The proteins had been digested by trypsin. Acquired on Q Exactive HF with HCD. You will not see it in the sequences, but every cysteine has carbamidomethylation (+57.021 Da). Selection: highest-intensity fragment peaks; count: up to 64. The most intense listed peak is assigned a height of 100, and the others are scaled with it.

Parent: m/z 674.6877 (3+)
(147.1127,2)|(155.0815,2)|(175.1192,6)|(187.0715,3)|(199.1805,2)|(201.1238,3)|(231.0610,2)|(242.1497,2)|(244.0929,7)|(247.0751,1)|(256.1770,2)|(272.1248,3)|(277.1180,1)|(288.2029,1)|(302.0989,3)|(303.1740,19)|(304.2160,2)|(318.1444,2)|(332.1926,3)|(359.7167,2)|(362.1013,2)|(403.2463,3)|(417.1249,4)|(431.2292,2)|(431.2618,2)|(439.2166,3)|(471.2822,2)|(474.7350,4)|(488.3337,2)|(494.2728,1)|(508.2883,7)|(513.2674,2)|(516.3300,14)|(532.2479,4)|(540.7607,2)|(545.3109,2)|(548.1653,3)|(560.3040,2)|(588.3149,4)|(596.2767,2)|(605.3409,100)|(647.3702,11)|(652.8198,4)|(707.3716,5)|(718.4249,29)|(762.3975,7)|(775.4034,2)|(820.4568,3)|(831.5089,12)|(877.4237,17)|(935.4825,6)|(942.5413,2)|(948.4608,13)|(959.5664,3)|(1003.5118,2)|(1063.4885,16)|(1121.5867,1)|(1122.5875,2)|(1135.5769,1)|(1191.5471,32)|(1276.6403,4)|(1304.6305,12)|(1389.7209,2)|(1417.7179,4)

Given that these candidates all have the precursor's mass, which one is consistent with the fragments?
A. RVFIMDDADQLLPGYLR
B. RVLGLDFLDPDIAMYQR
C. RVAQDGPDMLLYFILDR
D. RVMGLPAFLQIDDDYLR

Option A, RVFIMDDADQLLPGYLR.

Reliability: high
What each peak is:
ion	m/z
int(PG)	155.0815
y1	175.1192
int(DA)	187.0715
int(DD)	231.0610
int(QL)	242.1497
int(DQ)	244.0929
int(MD)	247.0751
b2	256.1770
y2	288.2029
int(DDA)	302.0989
y5^2+	303.1740
int(PGY)	318.1444
y6^2+	359.7167
int(MDD)	362.1013
b3	403.2463
int(DDAD)	417.1249
int(LPGY)	431.2292
b7^2+	439.2166
b8^2+	474.7350
a4	488.3337
y4	508.2883
b4	516.3300
b9^2+	532.2479
y5-17	588.3149
b10^2+	596.2767
y5	605.3409
b5	647.3702
b11^2+	652.8198
y6	718.4249
b6	762.3975
y7	831.5089
b7	877.4237
y8-17	942.5413
b8	948.4608
y8	959.5664
b9	1063.4885
b10	1191.5471
a11	1276.6403
b11	1304.6305
a12	1389.7209
b12	1417.7179
Further peaks fit a co-eluting peptide: AAELQAGGSLSVDLFEVGQK, 3+, precursor 673.69. Ions: y1 147.1127, b3 272.1248, y3 332.1926, y4 431.2618, b5 513.2674, y5 560.3040, y6 707.3716, y7 820.4568, y8 935.4825, y10 1121.5867